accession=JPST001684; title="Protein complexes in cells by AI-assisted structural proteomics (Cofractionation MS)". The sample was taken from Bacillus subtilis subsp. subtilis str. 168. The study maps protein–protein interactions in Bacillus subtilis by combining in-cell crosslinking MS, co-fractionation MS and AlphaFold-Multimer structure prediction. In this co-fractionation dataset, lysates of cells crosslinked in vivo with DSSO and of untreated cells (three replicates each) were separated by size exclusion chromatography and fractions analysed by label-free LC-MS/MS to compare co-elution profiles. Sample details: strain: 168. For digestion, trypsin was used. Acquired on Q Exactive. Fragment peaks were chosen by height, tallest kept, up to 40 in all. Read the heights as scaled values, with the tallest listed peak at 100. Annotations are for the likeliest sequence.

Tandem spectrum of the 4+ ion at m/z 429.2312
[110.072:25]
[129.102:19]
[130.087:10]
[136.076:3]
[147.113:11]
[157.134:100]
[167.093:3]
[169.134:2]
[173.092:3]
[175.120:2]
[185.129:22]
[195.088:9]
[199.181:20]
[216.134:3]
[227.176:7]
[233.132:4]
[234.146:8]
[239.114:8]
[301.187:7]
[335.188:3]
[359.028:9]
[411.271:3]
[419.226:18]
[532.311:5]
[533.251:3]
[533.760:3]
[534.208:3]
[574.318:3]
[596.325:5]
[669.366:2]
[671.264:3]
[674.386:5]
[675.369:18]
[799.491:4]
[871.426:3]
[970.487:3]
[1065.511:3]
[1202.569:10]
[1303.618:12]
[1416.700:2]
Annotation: y1 +K = 147.113, y2 +S = 234.146, y5 +GGA = 419.226, y6 +I = 532.311, y7 +H = 669.366, y7²⁺ = 335.188, y9 +SD = 871.426, y11 +GH = 1065.511, y12 +H = 1202.569, y13 +T = 1303.618, y14 +L = 1416.700, b2 +AI = 185.129, y1-H2O = 129.102, y1-NH3 = 130.087, y2-H2O = 216.134, y4-NH3²⁺ = 173.092, a2 = 157.134, HG-CO internal = 167.093, HG internal = 195.088, IL-CO internal = 199.181, IL internal = 227.176, TH internal = 239.114, immonium H = 110.072
Interpretation: AILLTHGHSDHIGGASK
Estimated probability: 99%
Chemical formula: C74H120N24O23
Precursor mass error: -0.1 ppm
Matched intensity: 79%
Precursor neutral mass: 1712.896 Da